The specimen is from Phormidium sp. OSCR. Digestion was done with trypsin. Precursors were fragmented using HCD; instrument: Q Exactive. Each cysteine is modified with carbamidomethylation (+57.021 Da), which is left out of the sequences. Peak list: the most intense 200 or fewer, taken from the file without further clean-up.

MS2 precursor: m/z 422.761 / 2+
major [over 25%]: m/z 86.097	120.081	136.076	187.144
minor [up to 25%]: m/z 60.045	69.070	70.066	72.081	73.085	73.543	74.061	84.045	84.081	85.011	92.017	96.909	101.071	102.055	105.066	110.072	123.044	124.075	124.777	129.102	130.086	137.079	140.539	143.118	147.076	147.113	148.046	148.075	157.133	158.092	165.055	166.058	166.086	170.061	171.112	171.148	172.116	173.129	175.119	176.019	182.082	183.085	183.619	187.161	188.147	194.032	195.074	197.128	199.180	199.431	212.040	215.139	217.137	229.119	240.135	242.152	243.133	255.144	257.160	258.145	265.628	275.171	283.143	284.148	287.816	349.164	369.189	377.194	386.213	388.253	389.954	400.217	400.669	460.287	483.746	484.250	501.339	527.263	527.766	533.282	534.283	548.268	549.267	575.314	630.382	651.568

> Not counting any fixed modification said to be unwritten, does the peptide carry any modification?
None to report.

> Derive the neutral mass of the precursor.
That works out to 843.507 Da: (m/z − 1.00728) × 2.

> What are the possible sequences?
  TLELLQK (almost certain, 98%)

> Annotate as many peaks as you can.
147.11 -> y1, 275.17 -> y2, 388.25 -> y3, 501.34 -> y4, 630.38 -> y5, 215.14 -> b2, 129.10 -> y1-18, 130.09 -> y1-17, 257.16 -> y2-18, 258.15 -> y2-17, 197.13 -> b2-18, 74.06 -> a1, 187.14 -> a2, 84.05 -> imm(E-18), 84.08 -> imm(K-17), 86.10 -> imm(L/I), 101.07 -> imm(Q), 102.06 -> imm(E), 188.15 -> a2 13C

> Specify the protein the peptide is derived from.
Glutamate-1-semialdehyde 2,1-aminomutase (hemL, K9VQF8, Phormidium nigroviride), residues 318 to 324.

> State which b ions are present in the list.
b2.

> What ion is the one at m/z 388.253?
The peak at m/z 388.253 comes from y3, that is, the last 3 residues (LQK), charge 1+.